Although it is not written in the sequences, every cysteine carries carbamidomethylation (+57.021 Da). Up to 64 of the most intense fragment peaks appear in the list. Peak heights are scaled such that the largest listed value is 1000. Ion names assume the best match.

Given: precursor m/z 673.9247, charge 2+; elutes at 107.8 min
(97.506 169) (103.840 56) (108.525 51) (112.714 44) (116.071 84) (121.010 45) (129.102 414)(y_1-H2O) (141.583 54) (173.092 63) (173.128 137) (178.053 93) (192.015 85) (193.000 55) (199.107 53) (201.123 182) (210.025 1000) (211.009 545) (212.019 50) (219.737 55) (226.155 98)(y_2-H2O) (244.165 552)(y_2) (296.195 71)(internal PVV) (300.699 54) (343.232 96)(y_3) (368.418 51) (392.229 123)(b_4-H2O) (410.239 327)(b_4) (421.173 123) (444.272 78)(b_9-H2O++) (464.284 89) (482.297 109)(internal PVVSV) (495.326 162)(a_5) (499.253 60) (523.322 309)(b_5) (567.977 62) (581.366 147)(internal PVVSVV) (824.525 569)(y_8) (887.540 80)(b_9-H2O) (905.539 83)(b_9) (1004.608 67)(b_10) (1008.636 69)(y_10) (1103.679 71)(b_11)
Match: (pyro)-QVKALPVVSVVPK (prob. 99%)
PTMs: cyclisation to pyroglutamate on the N-terminus
Chemical formula: C64H111N15O16
Intensity explained: 51%
Bonds covered: 6 of 12
Precursor neutral mass: 1345.835 Da

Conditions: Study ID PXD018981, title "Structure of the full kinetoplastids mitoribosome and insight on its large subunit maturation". The study's record names Leishmania tarentolae and Trypanosoma cruzi cruzi. Digestion of the proteins employed trypsin. Measurements were performed with Q Exactive as the instrument.